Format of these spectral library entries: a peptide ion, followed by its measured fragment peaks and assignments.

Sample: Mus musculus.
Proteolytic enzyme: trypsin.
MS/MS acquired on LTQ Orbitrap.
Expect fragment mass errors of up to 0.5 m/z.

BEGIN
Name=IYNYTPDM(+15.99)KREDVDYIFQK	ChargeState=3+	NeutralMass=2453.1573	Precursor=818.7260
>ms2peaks
mass_to_charge = 391.04 i = 8
mass_to_charge = 634.10 i = 7
mass_to_charge = 635.18 i = 6
mass_to_charge = 637.20 i = 9 id = b5-H2O
mass_to_charge = 655.44 i = 7 id = b5
mass_to_charge = 682.65 i = 7
mass_to_charge = 698.48 i = 26 id = y5
mass_to_charge = 699.53 i = 14 id = y5+i
mass_to_charge = 700.72 i = 7
mass_to_charge = 705.87 i = 10
mass_to_charge = 714.79 i = 6
mass_to_charge = 721.68 i = 16
mass_to_charge = 727.32 i = 54
mass_to_charge = 731.47 i = 8
mass_to_charge = 740.33 i = 36
mass_to_charge = 741.11 i = 24
mass_to_charge = 746.86 i = 7
mass_to_charge = 752.55 i = 7 id = b6
mass_to_charge = 753.42 i = 10
mass_to_charge = 754.52 i = 11
mass_to_charge = 755.50 i = 17
mass_to_charge = 760.52 i = 6
mass_to_charge = 762.51 i = 7
mass_to_charge = 764.40 i = 7
mass_to_charge = 768.73 i = 6
mass_to_charge = 770.10 i = 8
mass_to_charge = 772.14 i = 21 id = b12²⁺
mass_to_charge = 773.15 i = 11
mass_to_charge = 775.73 i = 11
mass_to_charge = 777.49 i = 7
mass_to_charge = 779.35 i = 6
mass_to_charge = 781.04 i = 12
mass_to_charge = 781.76 i = 35
mass_to_charge = 783.02 i = 14
mass_to_charge = 783.87 i = 6
mass_to_charge = 785.31 i = 9
mass_to_charge = 786.58 i = 19
mass_to_charge = 787.53 i = 13
mass_to_charge = 788.58 i = 7
mass_to_charge = 789.98 i = 15
mass_to_charge = 791.46 i = 18
mass_to_charge = 792.26 i = 31
mass_to_charge = 794.44 i = 24 id = y12²⁺
mass_to_charge = 795.48 i = 17
mass_to_charge = 796.87 i = 20
mass_to_charge = 797.78 i = 96
mass_to_charge = 798.86 i = 12
mass_to_charge = 799.61 i = 18
mass_to_charge = 800.73 i = 28
mass_to_charge = 801.67 i = 21
mass_to_charge = 802.80 i = 23
mass_to_charge = 803.96 i = 13
mass_to_charge = 804.64 i = 10
mass_to_charge = 805.53 i = 14
mass_to_charge = 806.53 i = 21
mass_to_charge = 807.50 i = 37
mass_to_charge = 808.84 i = 30
mass_to_charge = 809.75 i = 33
mass_to_charge = 810.51 i = 15
mass_to_charge = 811.23 i = 9
mass_to_charge = 840.60 i = 10
mass_to_charge = 868.82 i = 15
mass_to_charge = 869.86 i = 10
mass_to_charge = 878.32 i = 7
mass_to_charge = 879.02 i = 25 id = b14²⁺
mass_to_charge = 879.83 i = 17
mass_to_charge = 892.42 i = 9
mass_to_charge = 900.47 i = 51 id = y14²⁺
mass_to_charge = 901.33 i = 91
mass_to_charge = 912.57 i = 11 id = y7
mass_to_charge = 913.55 i = 7 id = y7+i
mass_to_charge = 919.26 i = 17
mass_to_charge = 942.02 i = 6
mass_to_charge = 942.95 i = 7
mass_to_charge = 950.97 i = 37 id = y15²⁺
mass_to_charge = 951.65 i = 32
mass_to_charge = 952.35 i = 30
mass_to_charge = 953.61 i = 8
mass_to_charge = 1000.92 i = 8
mass_to_charge = 1017.23 i = 16 id = b16²⁺
mass_to_charge = 1018.50 i = 9
mass_to_charge = 1024.00 i = 8
mass_to_charge = 1031.88 i = 8
mass_to_charge = 1032.88 i = 47 id = y16²⁺
mass_to_charge = 1033.62 i = 19
mass_to_charge = 1048.99 i = 7
mass_to_charge = 1057.41 i = 11
mass_to_charge = 1058.38 i = 22
mass_to_charge = 1072.22 i = 7
mass_to_charge = 1081.13 i = 38
mass_to_charge = 1082.05 i = 15
mass_to_charge = 1089.61 i = 72 id = y17²⁺
mass_to_charge = 1090.53 i = 100 id = b17²⁺
mass_to_charge = 1139.44 i = 7
mass_to_charge = 1154.60 i = 9 id = b18²⁺
mass_to_charge = 1155.49 i = 14
mass_to_charge = 1162.93 i = 7
mass_to_charge = 1171.64 i = 18
mass_to_charge = 1176.96 i = 8
mass_to_charge = 1196.57 i = 8
END
Confidence in the match: very strong

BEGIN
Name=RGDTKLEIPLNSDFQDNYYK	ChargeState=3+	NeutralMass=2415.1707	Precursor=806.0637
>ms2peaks
mass_to_charge = 457.31 i = 11 id = b8²⁺
mass_to_charge = 491.65 i = 7
mass_to_charge = 538.51 i = 11
mass_to_charge = 562.76 i = 11
mass_to_charge = 587.58 i = 17
mass_to_charge = 611.13 i = 9
mass_to_charge = 619.65 i = 8 id = b11²⁺
mass_to_charge = 620.50 i = 7
mass_to_charge = 645.97 i = 7
mass_to_charge = 663.32 i = 8
mass_to_charge = 674.57 i = 12
mass_to_charge = 690.10 i = 7
mass_to_charge = 712.11 i = 13
mass_to_charge = 720.45 i = 13 id = b13²⁺
mass_to_charge = 721.26 i = 7
mass_to_charge = 722.21 i = 7
mass_to_charge = 725.54 i = 9
mass_to_charge = 726.53 i = 9
mass_to_charge = 734.32 i = 7
mass_to_charge = 744.01 i = 18
mass_to_charge = 749.37 i = 9
mass_to_charge = 752.40 i = 33 id = y12²⁺
mass_to_charge = 753.20 i = 55
mass_to_charge = 754.34 i = 10
mass_to_charge = 758.14 i = 10
mass_to_charge = 761.78 i = 9
mass_to_charge = 762.76 i = 12
mass_to_charge = 763.71 i = 9
mass_to_charge = 764.66 i = 7
mass_to_charge = 765.66 i = 7
mass_to_charge = 767.48 i = 7
mass_to_charge = 769.98 i = 100
mass_to_charge = 771.10 i = 91
mass_to_charge = 772.53 i = 21
mass_to_charge = 773.25 i = 9
mass_to_charge = 774.03 i = 13
mass_to_charge = 774.89 i = 12
mass_to_charge = 776.12 i = 15
mass_to_charge = 778.46 i = 18
mass_to_charge = 779.19 i = 27
mass_to_charge = 780.04 i = 39
mass_to_charge = 780.82 i = 10
mass_to_charge = 782.56 i = 10
mass_to_charge = 783.78 i = 42
mass_to_charge = 784.92 i = 25
mass_to_charge = 786.02 i = 14
mass_to_charge = 787.62 i = 31
mass_to_charge = 788.74 i = 30
mass_to_charge = 789.53 i = 10
mass_to_charge = 790.40 i = 21
mass_to_charge = 791.27 i = 21
mass_to_charge = 792.53 i = 21
mass_to_charge = 793.46 i = 15
mass_to_charge = 794.62 i = 44
mass_to_charge = 795.46 i = 9
mass_to_charge = 796.26 i = 55
mass_to_charge = 796.91 i = 22
mass_to_charge = 797.63 i = 28
mass_to_charge = 798.56 i = 16
mass_to_charge = 830.37 i = 8 id = y6
mass_to_charge = 850.37 i = 12
mass_to_charge = 889.71 i = 7
mass_to_charge = 912.12 i = 8
mass_to_charge = 913.58 i = 46 id = b8
mass_to_charge = 914.53 i = 23 id = b8+i
mass_to_charge = 915.73 i = 20
mass_to_charge = 916.61 i = 12
mass_to_charge = 917.39 i = 8
mass_to_charge = 919.49 i = 11
mass_to_charge = 921.88 i = 7
mass_to_charge = 939.62 i = 7
mass_to_charge = 972.69 i = 8 id = b17²⁺
mass_to_charge = 974.42 i = 7
mass_to_charge = 977.03 i = 9
mass_to_charge = 977.89 i = 16
mass_to_charge = 979.87 i = 7
mass_to_charge = 982.56 i = 10
mass_to_charge = 990.35 i = 9
mass_to_charge = 994.26 i = 8 id = y16²⁺
mass_to_charge = 1001.58 i = 7
mass_to_charge = 1011.70 i = 10
mass_to_charge = 1017.54 i = 9
mass_to_charge = 1022.91 i = 8
mass_to_charge = 1028.42 i = 9
mass_to_charge = 1035.95 i = 8
mass_to_charge = 1044.66 i = 8 id = y17²⁺
mass_to_charge = 1045.54 i = 8
mass_to_charge = 1066.55 i = 7
mass_to_charge = 1086.40 i = 7
mass_to_charge = 1088.29 i = 10
mass_to_charge = 1093.79 i = 8
mass_to_charge = 1099.61 i = 8
mass_to_charge = 1135.93 i = 10 id = b19²⁺
mass_to_charge = 1179.47 i = 13 id = y9
mass_to_charge = 1180.58 i = 13
mass_to_charge = 1293.35 i = 16 id = y10
mass_to_charge = 1294.47 i = 12 id = y10+i
mass_to_charge = 1503.48 i = 17 id = y12
mass_to_charge = 1504.64 i = 17 id = y12+i
mass_to_charge = 1505.66 i = 9
END
Confidence in the match: very strong